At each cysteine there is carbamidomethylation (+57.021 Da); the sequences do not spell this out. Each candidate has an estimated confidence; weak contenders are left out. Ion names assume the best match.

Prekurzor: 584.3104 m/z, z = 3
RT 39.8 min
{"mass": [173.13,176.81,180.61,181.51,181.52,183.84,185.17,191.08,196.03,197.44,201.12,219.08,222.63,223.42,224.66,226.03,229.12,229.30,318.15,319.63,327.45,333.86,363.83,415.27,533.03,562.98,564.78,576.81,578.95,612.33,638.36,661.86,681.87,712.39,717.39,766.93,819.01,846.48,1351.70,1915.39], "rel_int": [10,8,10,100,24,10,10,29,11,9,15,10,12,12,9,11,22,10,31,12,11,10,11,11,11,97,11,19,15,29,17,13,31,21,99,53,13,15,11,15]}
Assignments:
- y7, 846.48
- y12++, 638.36
- y13++ +S, 681.87
- y14++ +A, 717.39
- y15++ +V, 766.93
- b2 +M(+15.99)A, 219.08
- b3 +V, 318.15
- a2, 191.08
- p-CH4SO+++, 562.98
Match: M(+15.99)AVASGLSTAKDLPAFR (90%)
Formula: C76H127N21O24S
Calculated mass: 1749.9084 Da
Bond coverage: 5 of 16
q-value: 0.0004
Neutral mass: 1749.909 Da

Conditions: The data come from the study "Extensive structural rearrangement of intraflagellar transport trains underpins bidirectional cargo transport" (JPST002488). Biological source: Chlamydomonas reinhardtii. Conditions of this sample: strain: CC-4422 (dhc1b-3, mt+); genotype: dhc1b-3 temperature-sensitive dynein-2 heavy chain mutant; material: cilia; treatment: 34 °C for 10 hours, in situ DSSO cross-linking; medium: Tris-acetate-phosphate (TAP); extract: DSSO cross-linked peptides, size exclusion chromatography fraction; fraction: SEC C4. The digesting enzyme was trypsin. Data acquired on Orbitrap Eclipse.